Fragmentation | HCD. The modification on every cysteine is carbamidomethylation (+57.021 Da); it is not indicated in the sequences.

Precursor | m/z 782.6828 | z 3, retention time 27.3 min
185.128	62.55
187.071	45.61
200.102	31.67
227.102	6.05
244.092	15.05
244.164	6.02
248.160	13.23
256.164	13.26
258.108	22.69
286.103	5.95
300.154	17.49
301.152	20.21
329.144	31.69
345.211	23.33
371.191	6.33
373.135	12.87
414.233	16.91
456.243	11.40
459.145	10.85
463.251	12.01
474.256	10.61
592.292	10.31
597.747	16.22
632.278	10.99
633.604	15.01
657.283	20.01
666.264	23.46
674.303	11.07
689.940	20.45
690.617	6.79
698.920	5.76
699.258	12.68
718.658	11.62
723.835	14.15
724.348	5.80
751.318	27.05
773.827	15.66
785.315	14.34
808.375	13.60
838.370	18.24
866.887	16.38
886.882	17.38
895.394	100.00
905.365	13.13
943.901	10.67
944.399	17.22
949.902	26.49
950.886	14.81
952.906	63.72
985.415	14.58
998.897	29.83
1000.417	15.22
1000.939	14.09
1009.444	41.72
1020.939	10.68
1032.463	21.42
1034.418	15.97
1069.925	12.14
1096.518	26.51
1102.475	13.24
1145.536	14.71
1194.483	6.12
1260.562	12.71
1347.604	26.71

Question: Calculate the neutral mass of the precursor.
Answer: First m/z − 1.00728, then × 3: 2345.027 Da.

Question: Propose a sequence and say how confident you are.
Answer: AAGELDGGNDVSDLHSSEETNTK (0.99)

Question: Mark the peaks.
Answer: 248.16 is y2; 463.25 is y4; 592.29 is y5; 808.38 is y7; 895.39 is y8; 1032.46 is y9; 1145.54 is y10; 1260.56 is y11; 1347.60 is y12; 674.30 is y12++; 723.84 is y13++; 838.37 is y15++; 866.89 is y16++; 952.91 is y18++; 1009.44 is y19++; 1102.48 is y21++; 200.10 is b3; 329.14 is b4; 886.88 is y17-NH3++; 943.90 is y18-H2O++; 944.40 is y18-NH3++; 1000.94 is y19-NH3++; 301.15 is a4; 187.07 is int. GE; 258.11 is int. AGE; 300.15 is int. GEL; 371.19 is int. AGEL